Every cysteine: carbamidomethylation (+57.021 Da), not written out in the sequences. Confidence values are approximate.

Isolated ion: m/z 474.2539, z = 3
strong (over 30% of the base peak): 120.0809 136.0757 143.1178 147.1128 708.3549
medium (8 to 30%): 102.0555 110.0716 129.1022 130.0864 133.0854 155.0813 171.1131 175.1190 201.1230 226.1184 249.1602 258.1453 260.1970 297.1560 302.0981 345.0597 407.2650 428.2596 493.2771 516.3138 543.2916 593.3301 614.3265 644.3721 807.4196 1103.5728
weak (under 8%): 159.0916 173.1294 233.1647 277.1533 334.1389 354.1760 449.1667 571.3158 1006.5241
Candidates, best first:
#1 GIFPGAAVDGEFIK [99%]
Modified residues: none | Formula: C67H101N15O19 | Theoretical neutral mass: 1419.7398 Da | Share of listed intensity explained: 73% | Protein: Carboxylic ester hydrolase (ces2a, Q08BF1) | Position in protein: 308-321 | Neutral mass: 1419.740 Da | Order taken from the database: G1-I2, G5-A6, G10-E11
What each peak is:
102.0555: immonium E
120.0809: immonium F
129.1022: y1-H2O
130.0864: y1-NH3
143.1178: a2
147.1128: y1
155.0813: int(PG)
171.1131: b2
226.1184: int(PGA)
260.1970: y2
297.1560: int(PGAA)
302.0981: int(DGE)
334.1389: int(GEF)
407.2650: y3
449.1667: int(DGEF)
543.2916: b6
593.3301: y5
614.3265: b7
708.3549: y6
807.4196: y7
1006.5241: y10
1103.5728: y11

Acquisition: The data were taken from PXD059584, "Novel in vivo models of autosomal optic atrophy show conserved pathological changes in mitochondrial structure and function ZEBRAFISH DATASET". Derived from Danio rerio. The sample: material: larval heads. Peptides were produced with trypsin as the protease. MS/MS acquired on Q Exactive. These are deconvoluted peaks, so an ion of higher charge, the precursor included, can appear at its 1+ m/z.